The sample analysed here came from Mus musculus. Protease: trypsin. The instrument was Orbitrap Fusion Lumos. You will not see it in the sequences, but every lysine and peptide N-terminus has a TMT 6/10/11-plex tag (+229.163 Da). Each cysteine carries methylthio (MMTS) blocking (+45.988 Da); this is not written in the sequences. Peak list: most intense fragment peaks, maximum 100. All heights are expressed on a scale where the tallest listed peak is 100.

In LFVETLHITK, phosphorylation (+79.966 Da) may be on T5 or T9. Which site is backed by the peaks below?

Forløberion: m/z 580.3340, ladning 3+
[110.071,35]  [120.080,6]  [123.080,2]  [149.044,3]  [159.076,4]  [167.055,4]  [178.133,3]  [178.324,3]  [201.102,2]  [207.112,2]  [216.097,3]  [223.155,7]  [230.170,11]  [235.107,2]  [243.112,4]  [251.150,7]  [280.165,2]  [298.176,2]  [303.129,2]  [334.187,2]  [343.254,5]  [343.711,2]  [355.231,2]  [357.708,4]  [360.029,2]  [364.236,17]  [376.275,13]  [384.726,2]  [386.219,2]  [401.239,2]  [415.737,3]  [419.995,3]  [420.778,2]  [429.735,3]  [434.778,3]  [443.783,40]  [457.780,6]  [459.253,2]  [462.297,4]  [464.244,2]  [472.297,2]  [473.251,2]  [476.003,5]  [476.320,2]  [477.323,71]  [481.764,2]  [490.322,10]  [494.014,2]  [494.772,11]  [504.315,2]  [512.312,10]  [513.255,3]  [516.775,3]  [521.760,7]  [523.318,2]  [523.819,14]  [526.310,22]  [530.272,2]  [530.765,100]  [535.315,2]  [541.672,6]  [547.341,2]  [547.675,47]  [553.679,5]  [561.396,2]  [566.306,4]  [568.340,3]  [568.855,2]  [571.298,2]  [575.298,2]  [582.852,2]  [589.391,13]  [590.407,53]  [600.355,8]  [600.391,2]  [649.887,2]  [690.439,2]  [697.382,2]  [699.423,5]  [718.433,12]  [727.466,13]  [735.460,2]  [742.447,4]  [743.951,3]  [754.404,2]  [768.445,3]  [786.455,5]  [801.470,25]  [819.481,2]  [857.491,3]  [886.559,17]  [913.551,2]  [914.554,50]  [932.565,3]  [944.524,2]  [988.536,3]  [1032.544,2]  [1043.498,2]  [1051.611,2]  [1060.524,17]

Compatible with y4^2+ at 364.236, y2 at 477.323 and y3 at 590.407: T5. Not compatible: T9. LFVET(ph)LHITK, with T5 as the site.

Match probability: 0.99
Peak labels: imm H 110.07, imm F 120.08, internal LH-CO 223.16, tag ion 230.17, internal LH 251.15, b1 343.25, y4-H2O^2+ 355.23, y4^2+ 364.24, y1 376.28, y5^2+ 420.78, y6-H3PO4^2+ 462.30, y2 477.32, b2 490.32, b7-H3PO4^2+ 526.31, prec-H3PO4^3+ 547.68, a3 561.40, b7^2+ 575.30, b8-H3PO4^2+ 582.85, b3 589.39, y3 590.41, y9-H3PO4^2+ 649.89, a4 690.44, b4 718.43, y4 727.47, b5-H3PO4 801.47, b6-H3PO4 914.55, b7-H3PO4 1051.61